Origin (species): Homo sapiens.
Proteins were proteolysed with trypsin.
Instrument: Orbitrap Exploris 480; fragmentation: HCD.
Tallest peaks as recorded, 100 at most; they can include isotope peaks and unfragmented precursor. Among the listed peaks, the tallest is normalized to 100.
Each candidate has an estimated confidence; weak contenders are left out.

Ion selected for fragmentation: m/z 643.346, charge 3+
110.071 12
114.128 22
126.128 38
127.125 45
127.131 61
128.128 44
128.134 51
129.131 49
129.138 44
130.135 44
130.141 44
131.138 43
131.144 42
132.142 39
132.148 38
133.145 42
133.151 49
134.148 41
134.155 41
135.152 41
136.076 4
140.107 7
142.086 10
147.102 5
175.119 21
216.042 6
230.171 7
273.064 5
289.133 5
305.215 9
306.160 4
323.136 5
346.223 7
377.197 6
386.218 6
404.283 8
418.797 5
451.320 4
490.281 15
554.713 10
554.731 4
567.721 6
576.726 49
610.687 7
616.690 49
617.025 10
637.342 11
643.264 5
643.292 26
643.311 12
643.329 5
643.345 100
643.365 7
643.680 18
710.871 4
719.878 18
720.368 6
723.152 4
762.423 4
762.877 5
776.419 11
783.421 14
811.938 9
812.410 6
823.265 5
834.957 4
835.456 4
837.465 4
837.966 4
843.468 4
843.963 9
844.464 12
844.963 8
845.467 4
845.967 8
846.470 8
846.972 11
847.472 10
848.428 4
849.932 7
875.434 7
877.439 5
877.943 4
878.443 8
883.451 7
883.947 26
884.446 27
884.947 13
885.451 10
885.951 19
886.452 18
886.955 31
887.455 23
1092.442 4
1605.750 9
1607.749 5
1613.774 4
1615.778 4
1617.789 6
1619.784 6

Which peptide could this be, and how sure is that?
(tmtpro)-VK(tmtpro)Y(ph)ETELAMR [99%]

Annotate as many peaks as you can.
126.128 is reporter ion; 127.125 is reporter ion; 127.131 is reporter ion; 128.128 is reporter ion; 128.134 is reporter ion; 129.131 is reporter ion; 129.138 is reporter ion; 130.135 is reporter ion; 130.141 is reporter ion; 131.138 is reporter ion; 131.144 is reporter ion; 132.142 is reporter ion; 132.148 is reporter ion; 133.145 is reporter ion; 133.151 is reporter ion; 134.148 is reporter ion; 134.155 is reporter ion; 135.152 is reporter ion; 136.076 is imm(Y); 175.119 is y1; 216.042 is imm(Y(ph)); 289.133 is y2-NH3; 305.215 is whole tag; 306.160 is y2; 377.197 is y3; 404.283 is b1; 418.797 is b2++; 490.281 is y4; 610.687 is precursor-H3PO4+++; 637.342 is precursor-H2O+++; 643.345 is precursor+++; 643.680 is precursor+++ isotope; 710.871 is b6-H2O++; 719.878 is b6++; 720.368 is y6; 762.877 is y9++; 776.419 is b7++; 811.938 is b8++; 1092.442 is y8

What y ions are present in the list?
y1, y2, y3, y4, y6, y8 and y9.

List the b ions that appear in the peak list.
b1, b2, b6, b7 and b8.